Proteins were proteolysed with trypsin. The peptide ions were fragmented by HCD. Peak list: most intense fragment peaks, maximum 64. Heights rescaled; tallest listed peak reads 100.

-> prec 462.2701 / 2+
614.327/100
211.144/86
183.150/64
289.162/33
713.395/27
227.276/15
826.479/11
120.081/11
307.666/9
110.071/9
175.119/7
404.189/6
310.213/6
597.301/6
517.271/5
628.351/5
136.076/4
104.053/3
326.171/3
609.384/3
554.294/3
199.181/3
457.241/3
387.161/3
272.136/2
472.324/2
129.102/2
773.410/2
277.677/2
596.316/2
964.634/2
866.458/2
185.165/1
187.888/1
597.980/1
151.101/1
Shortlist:
1) PLVPLDGGR	99%
Modified residues: none | Calculated mass: 922.5236 Da | Share of listed intensity explained: 83% | Cleavages seen: 7 of 8 | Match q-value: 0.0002
Fragment assignments:
y1: 175.119
a2: 183.150
b2: 211.144
y3-NH3: 272.136
y3: 289.162
y6²⁺: 307.666
b3: 310.213
internal-PLD: 326.171
y4-NH3: 387.161
y4: 404.189
y5: 517.271
y6-H2O: 596.316
y6-NH3: 597.301
y6: 614.327
y7: 713.395
y8: 826.479